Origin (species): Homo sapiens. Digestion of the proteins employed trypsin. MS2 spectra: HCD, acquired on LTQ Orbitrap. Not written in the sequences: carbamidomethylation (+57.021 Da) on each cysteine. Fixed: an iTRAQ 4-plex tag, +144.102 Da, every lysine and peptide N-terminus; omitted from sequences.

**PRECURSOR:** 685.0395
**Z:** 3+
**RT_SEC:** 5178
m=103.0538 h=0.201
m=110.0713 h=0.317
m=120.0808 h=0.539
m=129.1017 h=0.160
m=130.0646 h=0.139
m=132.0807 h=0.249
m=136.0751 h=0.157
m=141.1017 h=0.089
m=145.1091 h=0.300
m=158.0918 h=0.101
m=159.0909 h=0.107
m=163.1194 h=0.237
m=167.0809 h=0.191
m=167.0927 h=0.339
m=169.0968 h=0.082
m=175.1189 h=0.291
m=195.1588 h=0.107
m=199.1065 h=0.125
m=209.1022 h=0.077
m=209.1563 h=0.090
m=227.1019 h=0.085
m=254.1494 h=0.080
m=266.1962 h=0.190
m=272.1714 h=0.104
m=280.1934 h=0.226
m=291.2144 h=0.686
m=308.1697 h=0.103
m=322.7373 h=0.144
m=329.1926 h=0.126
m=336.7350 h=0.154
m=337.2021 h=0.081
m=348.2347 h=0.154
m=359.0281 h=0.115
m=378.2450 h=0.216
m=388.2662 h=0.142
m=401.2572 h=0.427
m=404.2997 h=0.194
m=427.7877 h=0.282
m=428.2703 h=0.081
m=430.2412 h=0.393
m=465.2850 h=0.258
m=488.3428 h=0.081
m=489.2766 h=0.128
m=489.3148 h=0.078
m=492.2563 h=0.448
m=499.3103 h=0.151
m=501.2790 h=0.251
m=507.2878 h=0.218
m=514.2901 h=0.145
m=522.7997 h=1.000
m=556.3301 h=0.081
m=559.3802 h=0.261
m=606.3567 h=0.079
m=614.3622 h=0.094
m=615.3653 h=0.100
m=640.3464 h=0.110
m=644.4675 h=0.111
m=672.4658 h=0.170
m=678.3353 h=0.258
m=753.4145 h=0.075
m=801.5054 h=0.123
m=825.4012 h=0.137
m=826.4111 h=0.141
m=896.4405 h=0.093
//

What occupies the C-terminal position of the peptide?
R, that is, arginine.

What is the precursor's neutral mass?
Mass (neutral) 2052.097 Da, computed as (m/z − 1.00728) × 3.

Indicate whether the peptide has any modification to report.
Negative.

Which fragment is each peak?
y_1 +R 175.1189
y_2 +P 272.1714
y_3 +G 329.1926
y_4 +Y 492.2563
y_5 +W 678.3353
y_6 +F 825.4012
y_7 +A 896.4405
b_1++ +K 209.1563
b_2 +A 488.3428
b_3 +A 559.3802
b_3++ 280.1934
b_4 +L 672.4658
b_4++ 336.7350
b_5 +E 801.5054
b_5++ 401.2572
b_6++ +Q 465.2850
b_7++ +D 522.7997
y_1-NH3 158.0918
b_7-NH3++ 514.2901
a_4 644.4675
imm. F 120.0808
imm. Y 136.0751
imm. W 159.0909
cleaved tag 145.1091
y_6 M+1 826.4111

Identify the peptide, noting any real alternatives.
KAALEQDLAFWYGPR, probability 99%